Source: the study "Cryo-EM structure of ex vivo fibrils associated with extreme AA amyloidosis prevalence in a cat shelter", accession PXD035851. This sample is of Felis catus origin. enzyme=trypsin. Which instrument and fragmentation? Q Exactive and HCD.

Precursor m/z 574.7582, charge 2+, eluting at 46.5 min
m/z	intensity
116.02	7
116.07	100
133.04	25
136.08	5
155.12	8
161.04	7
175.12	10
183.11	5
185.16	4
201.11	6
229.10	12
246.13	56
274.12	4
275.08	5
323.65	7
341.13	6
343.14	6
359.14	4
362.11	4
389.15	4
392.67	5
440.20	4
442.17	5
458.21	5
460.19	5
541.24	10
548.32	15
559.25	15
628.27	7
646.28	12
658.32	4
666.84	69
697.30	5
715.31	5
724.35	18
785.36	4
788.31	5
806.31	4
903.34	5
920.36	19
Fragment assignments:
m/z 116.07: y1
m/z 359.14: b3
m/z 460.19: b4
m/z 559.25: b5
m/z 646.28: b6
m/z 806.31: b7
m/z 920.36: b8
m/z 341.13: b3-H2O
m/z 442.17: b4-H2O
m/z 541.24: b5-H2O
m/z 628.27: b6-H2O
m/z 788.31: b7-H2O
m/z 903.34: b8-NH3
m/z 362.11: internal SC[Carbamidomethyl]N
m/z 458.21: internal PC[Carbamidomethyl]TV
m/z 133.04: imm C(cam)
Possible peptides:
  TPC[Carbamidomethyl]TVSC[Carbamidomethyl]NIP	99%
Elemental formula: C46H77N13O17S2
Monoisotopic mass: 1147.5002 Da
Share of listed intensity explained: 46%
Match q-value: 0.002
From protein: Fibrinogen beta chain (FGB, A0ABI7Z0Z5)
Position in protein: 265-274
Observed mass: 1147.502 Da
Termini: one end was not made by the enzyme
Order not fixed by the main ion series: T1-C3